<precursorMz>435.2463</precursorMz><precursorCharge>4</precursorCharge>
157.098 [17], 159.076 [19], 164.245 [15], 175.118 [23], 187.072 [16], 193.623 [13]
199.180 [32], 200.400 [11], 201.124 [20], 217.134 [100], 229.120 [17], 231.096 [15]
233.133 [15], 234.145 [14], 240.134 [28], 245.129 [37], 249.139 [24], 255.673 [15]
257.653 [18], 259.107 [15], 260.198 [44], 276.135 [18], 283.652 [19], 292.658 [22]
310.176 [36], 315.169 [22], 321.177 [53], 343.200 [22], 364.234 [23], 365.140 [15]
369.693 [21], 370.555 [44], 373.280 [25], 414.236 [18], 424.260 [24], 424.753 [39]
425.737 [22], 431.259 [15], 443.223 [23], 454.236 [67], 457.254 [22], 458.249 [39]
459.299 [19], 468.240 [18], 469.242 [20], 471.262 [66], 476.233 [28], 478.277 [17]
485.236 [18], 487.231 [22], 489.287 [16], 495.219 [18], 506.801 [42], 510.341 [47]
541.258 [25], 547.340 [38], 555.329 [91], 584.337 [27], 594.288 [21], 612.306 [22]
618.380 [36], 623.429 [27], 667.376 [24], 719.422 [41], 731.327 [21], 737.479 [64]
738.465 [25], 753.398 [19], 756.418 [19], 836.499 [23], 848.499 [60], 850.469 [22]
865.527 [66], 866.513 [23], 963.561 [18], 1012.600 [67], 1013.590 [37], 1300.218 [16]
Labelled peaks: 260.198 -> y2 +LK; 373.280 -> y3 +L; 510.341 -> y4 +H; 255.673 -> y4^2; 623.429 -> y5 +L; 737.479 -> y6 +N; 865.527 -> y7 +Q; 1012.600 -> y8 +F; 506.801 -> y8^2; 555.329 -> y9^2 +P; 370.555 -> y9^3; 343.200 -> b3 +VKD; 414.236 -> b4 +A; 315.169 -> b6^2 +QS; 848.499 -> y7-NH3; 424.753 -> y7-NH3^2; 612.306 -> b6-NH3; 364.234 -> int LHL; 443.223 -> int KDAQ; 478.277 -> int NLHL; 487.231 -> int PFQN
First choice: VKDAQSPFQNLHLLK
Estimated confidence: 99%
Other contenders: none
Theoretical neutral mass: 1736.9574 Da
Matched intensity: 35%
Protein: CD180 antigen (Cd180, Q62192)
Taxon: Mus musculus
Observed mass: 1736.956 Da

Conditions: Sample source (organism): Mus musculus. Proteolysis was carried out with trypsin. Peptides were fragmented with HCD and the spectra were recorded on Orbitrap Exploris 480.